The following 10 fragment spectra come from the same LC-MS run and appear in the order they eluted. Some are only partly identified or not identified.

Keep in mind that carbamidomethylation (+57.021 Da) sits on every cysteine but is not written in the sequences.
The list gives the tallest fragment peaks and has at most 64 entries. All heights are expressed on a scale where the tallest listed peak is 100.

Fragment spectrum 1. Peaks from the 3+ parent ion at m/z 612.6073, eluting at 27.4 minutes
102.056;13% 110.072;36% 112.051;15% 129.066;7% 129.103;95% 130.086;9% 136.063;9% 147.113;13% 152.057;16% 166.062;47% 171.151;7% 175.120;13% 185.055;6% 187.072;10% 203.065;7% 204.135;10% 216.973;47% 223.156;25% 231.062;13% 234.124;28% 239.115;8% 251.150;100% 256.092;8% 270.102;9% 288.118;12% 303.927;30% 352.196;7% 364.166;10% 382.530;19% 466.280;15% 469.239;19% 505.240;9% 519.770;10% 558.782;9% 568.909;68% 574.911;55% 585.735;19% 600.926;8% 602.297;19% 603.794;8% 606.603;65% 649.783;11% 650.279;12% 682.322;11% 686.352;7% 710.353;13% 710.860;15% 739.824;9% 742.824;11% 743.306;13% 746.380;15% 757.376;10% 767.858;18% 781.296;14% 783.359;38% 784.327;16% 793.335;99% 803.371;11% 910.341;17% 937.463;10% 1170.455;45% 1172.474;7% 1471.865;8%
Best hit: no reliable match

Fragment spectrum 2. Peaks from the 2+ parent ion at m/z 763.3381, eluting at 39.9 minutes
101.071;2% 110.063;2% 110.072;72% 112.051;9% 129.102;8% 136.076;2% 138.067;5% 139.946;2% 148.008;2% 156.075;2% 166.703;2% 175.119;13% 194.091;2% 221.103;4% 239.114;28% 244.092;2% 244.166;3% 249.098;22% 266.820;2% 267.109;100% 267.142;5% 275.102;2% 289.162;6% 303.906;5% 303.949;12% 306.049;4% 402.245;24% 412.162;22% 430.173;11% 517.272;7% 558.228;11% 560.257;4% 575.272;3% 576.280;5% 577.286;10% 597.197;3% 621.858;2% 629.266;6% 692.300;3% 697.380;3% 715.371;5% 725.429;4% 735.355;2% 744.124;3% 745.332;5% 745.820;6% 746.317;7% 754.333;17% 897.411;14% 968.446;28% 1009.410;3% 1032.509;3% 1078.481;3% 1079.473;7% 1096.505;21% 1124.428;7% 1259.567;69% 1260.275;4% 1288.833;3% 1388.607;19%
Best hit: HEYQAN(-17.03)GPEDLNR
Match confidence: fair, 70%
Peak identities: 175.119 [y1 +R] | 289.162 [y2 +N] | 402.245 [y3 +L] | 517.272 [y4 +D] | 897.411 [y8] | 968.446 [y9 +A] | 1096.505 [y10 +Q] | 1259.567 [y11 +Y] | 1388.607 [y12 +E] | 267.109 [b2 +HE] | 430.173 [b3 +Y] | 558.228 [b4 +Q] | 629.266 [b5 +A] | 1009.410 [b9] | 1124.428 [b10 +D] | 1078.481 [y10-H2O] | 1079.473 [y10-NH3] | 249.098 [b2-H2O] | 412.162 [b3-H2O] | 239.114 [a2] | 754.333 [parent-H2O++] | 101.071 [imm Q] | 110.072 [imm H] | 136.076 [imm Y]

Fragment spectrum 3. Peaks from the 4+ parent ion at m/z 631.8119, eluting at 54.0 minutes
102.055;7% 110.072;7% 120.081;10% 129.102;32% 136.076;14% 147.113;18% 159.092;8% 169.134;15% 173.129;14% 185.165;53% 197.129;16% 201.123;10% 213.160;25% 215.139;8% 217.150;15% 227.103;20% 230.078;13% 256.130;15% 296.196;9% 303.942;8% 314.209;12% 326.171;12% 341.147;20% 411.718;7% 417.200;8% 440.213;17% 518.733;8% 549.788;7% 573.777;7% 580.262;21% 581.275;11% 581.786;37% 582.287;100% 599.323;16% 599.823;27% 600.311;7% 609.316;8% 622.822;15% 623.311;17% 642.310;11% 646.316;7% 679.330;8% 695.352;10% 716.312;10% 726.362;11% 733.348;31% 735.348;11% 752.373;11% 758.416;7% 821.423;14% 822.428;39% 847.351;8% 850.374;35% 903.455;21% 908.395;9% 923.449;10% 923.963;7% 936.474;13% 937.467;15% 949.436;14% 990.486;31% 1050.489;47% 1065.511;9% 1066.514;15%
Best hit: HHAAYVNN(+0.98)LNATEEKYHEALAK
Match confidence: tentative, 50%
Close rivals: HHAAYVN(+0.98)NLNATEEKYHEALAK, tentative, 40%
Peak identities (first sequence): 147.113 [y1 +K] | 609.316 [y10++] | 695.352 [y12++ +AT] | 752.373 [y13++ +N] | 923.449 [y16++ +NN(+0.98)L] | 417.200 [b4] | 580.262 [b5 +Y] | 679.330 [b6 +V] | 908.395 [b8 +NN(+0.98)] | 129.102 [y1-H2O] | 201.123 [y2-NH3] | 314.209 [y3-NH3] | 600.311 [y10-H2O++] | 102.055 [imm E] | 110.072 [imm H] | 136.076 [imm Y]

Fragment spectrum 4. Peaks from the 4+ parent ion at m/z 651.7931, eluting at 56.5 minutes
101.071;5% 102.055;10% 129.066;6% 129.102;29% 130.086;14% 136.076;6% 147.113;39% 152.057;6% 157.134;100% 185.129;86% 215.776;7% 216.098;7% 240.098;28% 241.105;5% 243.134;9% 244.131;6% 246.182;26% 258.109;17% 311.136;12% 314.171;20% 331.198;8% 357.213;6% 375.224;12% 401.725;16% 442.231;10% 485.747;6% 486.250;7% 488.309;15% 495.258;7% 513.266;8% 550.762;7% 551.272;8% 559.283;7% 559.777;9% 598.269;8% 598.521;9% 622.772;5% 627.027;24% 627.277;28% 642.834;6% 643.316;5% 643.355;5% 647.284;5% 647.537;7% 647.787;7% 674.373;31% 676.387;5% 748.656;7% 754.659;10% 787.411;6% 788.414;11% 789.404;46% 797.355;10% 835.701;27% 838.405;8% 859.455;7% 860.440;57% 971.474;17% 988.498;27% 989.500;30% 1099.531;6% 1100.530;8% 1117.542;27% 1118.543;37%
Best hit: VN(+0.98)KECCHGDLLECADDRAELAK
Match confidence: fair, 80%
Peak identities: 147.113 [y1 +K] | 401.725 [y7++] | 838.405 [y15++] | 754.659 [y19+++] | 797.355 [y20+++ +K] | 598.269 [y20++++] | 835.701 [y21+++ +N(+0.98)] | 627.027 [y21++++] | 129.102 [y1-H2O] | 130.086 [y1-NH3] | 971.474 [y9-NH3] | 485.747 [y9-H2O++] | 647.537 [parent-NH3++++] | 102.055 [imm E] | 486.250 [y9-H2O++ 13C] | 598.521 [y20++++ 13C] | 627.277 [y21++++ 13C] | 647.787 [parent-NH3++++ 13C]

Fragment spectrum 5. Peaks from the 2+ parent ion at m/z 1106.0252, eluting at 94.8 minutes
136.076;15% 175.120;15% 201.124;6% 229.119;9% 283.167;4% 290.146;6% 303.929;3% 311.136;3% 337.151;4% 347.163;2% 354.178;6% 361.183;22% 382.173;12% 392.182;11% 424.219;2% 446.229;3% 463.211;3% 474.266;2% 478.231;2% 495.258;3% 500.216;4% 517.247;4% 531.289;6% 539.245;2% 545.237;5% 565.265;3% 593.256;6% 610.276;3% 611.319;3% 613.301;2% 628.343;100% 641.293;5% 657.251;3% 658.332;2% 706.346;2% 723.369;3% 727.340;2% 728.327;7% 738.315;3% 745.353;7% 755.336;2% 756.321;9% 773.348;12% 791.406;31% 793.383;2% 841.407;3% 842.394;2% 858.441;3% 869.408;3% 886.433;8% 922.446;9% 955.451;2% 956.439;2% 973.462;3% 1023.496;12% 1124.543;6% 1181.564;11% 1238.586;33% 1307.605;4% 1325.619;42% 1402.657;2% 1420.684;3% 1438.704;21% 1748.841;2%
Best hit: DLYAN(-17.03)NVLSGGTTMYPGIADR
Match confidence: speculative, 35%
Close rivals: DLYANN(-17.03)VLSGGTTMYPGIADR, speculative, 35%
Peak identities (first sequence): 175.120 [y1 +R] | 290.146 [y2 +D] | 361.183 [y3 +A] | 474.266 [y4 +I] | 531.289 [y5 +G] | 628.343 [y6 +P] | 791.406 [y7 +Y] | 922.446 [y8 +M] | 1023.496 [y9 +T] | 1124.543 [y10 +T] | 1181.564 [y11 +G] | 1238.586 [y12 +G] | 1325.619 [y13 +S] | 1438.704 [y14 +L] | 1748.841 [y17 +N(-17.03)NV] | 229.119 [b2 +DL] | 392.182 [b3 +Y] | 773.348 [b7] | 886.433 [b8 +L] | 973.462 [b9 +S] | 611.319 [y6-NH3] | 1307.605 [y13-H2O] | 1420.684 [y14-H2O] | 657.251 [b6-NH3] | 755.336 [b7-H2O] | 756.321 [b7-NH3] | 869.408 [b8-NH3] | 955.451 [b9-H2O] | 956.439 [b9-NH3] | 201.124 [a2] | 745.353 [a7] | 858.441 [a8] | 311.136 [int N(-17.03)NV] | 382.173 [int AN(-17.03)NV] | 424.219 [int N(-17.03)NVL] | 136.076 [imm Y]

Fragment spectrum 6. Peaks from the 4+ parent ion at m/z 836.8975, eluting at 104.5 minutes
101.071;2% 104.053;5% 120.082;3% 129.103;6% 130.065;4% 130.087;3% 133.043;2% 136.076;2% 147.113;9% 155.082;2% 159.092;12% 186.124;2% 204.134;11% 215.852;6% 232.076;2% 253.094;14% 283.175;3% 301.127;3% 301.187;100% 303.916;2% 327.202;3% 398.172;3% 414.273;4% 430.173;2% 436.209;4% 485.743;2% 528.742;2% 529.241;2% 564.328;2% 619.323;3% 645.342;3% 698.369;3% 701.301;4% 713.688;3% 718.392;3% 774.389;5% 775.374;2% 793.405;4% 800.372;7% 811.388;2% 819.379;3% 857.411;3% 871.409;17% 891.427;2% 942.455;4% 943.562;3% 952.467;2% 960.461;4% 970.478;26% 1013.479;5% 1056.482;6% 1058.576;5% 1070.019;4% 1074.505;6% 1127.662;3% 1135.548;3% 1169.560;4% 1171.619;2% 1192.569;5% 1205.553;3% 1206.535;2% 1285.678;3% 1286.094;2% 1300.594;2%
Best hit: DHPFGFVAVPTKNPDGTMNLMNWECAIPGK at M+1
Match confidence: good, 85%
Peak identities: 147.113 [y1 +K] | 204.134 [y2 +G] | 301.187 [y3 +P] | 414.273 [y4 +I] | 645.342 [y6 +CA] | 774.389 [y7 +E] | 960.461 [y8 +W] | 1074.505 [y9 +N] | 1205.553 [y10 +M] | 253.094 [b2 +DH] | 701.301 [b6] | 800.372 [b7 +V] | 871.409 [b8 +A] | 436.209 [b8++] | 970.478 [b9 +V] | 485.743 [b9++] | 1013.479 [b19++] | 1070.019 [b20++ +L] | 713.688 [b20+++] | 1135.548 [b21++ +M] | 1192.569 [b22++ +N] | 857.411 [b23+++ +W] | 129.103 [y1-H2O] | 130.087 [y1-NH3] | 186.124 [y2-H2O] | 283.175 [y3-H2O] | 942.455 [y8-H2O] | 1056.482 [y9-H2O] | 529.241 [y9-NH3++] | 952.467 [b9-H2O] | 155.082 [int PG] | 232.076 [int CA] | 327.202 [int PTK] | 430.173 [int NWE] | 619.323 [int PFGFVA] | 104.053 [imm M] | 120.082 [imm F] | 133.043 [imm C(cam)] | 159.092 [imm W]

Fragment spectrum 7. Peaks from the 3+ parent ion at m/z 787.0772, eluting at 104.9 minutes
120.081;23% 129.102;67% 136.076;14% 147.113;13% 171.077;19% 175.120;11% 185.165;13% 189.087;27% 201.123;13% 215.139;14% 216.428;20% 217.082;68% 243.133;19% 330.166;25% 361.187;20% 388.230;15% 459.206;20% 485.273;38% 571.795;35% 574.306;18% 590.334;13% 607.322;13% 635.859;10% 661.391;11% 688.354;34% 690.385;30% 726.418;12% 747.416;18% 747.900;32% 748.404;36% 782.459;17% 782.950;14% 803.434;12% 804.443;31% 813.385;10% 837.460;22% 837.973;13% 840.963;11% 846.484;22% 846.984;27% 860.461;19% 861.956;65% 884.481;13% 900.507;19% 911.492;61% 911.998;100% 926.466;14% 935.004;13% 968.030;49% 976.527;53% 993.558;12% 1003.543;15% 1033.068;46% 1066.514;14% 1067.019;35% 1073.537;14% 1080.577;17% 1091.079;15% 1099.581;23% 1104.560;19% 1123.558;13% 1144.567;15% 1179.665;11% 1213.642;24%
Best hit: unassigned

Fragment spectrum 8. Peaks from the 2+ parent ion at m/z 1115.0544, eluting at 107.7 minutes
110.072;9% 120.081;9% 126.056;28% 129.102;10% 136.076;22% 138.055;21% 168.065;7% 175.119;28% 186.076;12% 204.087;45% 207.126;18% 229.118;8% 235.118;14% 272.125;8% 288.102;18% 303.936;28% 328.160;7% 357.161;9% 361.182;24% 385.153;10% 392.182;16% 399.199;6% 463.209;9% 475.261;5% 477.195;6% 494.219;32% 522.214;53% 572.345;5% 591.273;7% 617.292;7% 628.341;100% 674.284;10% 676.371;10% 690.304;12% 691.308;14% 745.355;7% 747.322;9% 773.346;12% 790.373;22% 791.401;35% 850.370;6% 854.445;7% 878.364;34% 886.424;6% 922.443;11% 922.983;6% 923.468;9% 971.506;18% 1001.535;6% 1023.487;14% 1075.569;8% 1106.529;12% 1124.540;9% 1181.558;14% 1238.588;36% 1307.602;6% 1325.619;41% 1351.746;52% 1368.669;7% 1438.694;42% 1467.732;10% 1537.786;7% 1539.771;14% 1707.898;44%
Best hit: unknown

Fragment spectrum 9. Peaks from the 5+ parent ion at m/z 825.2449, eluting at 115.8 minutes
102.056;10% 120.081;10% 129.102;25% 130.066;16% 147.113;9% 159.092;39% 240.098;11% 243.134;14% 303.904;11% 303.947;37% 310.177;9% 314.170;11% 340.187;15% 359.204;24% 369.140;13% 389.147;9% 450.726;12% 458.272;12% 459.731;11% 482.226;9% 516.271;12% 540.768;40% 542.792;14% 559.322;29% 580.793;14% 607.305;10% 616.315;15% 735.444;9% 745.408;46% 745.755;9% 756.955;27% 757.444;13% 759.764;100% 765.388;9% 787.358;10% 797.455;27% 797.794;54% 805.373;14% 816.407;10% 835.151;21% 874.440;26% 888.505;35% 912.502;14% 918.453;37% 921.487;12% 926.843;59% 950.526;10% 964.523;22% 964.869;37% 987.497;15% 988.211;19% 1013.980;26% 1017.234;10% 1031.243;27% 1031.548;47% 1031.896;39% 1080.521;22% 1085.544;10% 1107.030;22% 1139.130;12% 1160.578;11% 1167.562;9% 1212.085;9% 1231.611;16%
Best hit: KDGSASGTTLLEALDCILPPTRPTDK(+43.01)PLRLPLQDVYK
Match confidence: speculative, 30%
Peak identities: 147.113 [y1 +K] | 310.177 [y2 +Y] | 756.955 [y12++] | 1139.130 [y19++] | 759.764 [y19+++] | 797.455 [y20+++ +L] | 835.151 [y21+++ +I] | 888.505 [y22+++ +C] | 926.843 [y23+++ +D] | 964.523 [y24+++ +L] | 988.211 [y25+++ +A] | 1031.243 [y26+++ +E] | 805.373 [b9] | 918.453 [b10 +L] | 459.731 [b10++] | 1031.548 [b11 +L] | 516.271 [b11++] | 1160.578 [b12 +E] | 580.793 [b12++] | 1231.611 [b13 +A] | 616.315 [b13++] | 129.102 [y1-H2O] | 787.358 [b9-H2O] | 450.726 [b10-H2O++] | 607.305 [b13-H2O++] | 243.134 [int LE] | 314.170 [int LEA] | 389.147 [int LDC] | 102.056 [imm E] | 797.794 [y20+++ 13C]

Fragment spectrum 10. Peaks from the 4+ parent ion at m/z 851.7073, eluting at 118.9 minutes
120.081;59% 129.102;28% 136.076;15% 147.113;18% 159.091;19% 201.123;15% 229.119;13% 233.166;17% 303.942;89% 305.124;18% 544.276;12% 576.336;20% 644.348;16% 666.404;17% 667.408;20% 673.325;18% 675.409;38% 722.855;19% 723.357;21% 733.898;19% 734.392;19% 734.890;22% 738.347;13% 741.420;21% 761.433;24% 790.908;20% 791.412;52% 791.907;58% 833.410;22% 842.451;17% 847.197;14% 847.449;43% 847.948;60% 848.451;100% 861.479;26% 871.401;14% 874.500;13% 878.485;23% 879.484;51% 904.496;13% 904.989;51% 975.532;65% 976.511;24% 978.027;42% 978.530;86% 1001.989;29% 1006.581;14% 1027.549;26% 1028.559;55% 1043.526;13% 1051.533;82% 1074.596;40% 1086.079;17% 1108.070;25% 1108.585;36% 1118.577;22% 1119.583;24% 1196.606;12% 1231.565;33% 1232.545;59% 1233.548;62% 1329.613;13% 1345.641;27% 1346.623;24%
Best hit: RYTLNILEDIGGGQKVNDDIIVNWVNTTLK at M+2
Match confidence: good, 90%
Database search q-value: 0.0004
Peak identities: 147.113 [y1 +K] | 576.336 [y5] | 675.409 [y6 +V] | 861.479 [y7 +W] | 975.532 [y8 +N] | 1074.596 [y9 +V] | 1086.079 [y20++] | 761.433 [b6] | 1118.577 [b9 +LED] | 879.484 [b16++] | 1051.533 [b19++ +NDD] | 1108.070 [b20++ +I] | 129.102 [y1-H2O] | 136.076 [imm Y] | 159.091 [imm W] | 1119.583 [b9 13C]

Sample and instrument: Organism of origin: Mus musculus. Experimental condition: genotype: wild type; health: healthy. The proteins underwent trypsin digestion. Precursors were fragmented using HCD; instrument: Q Exactive HF-X.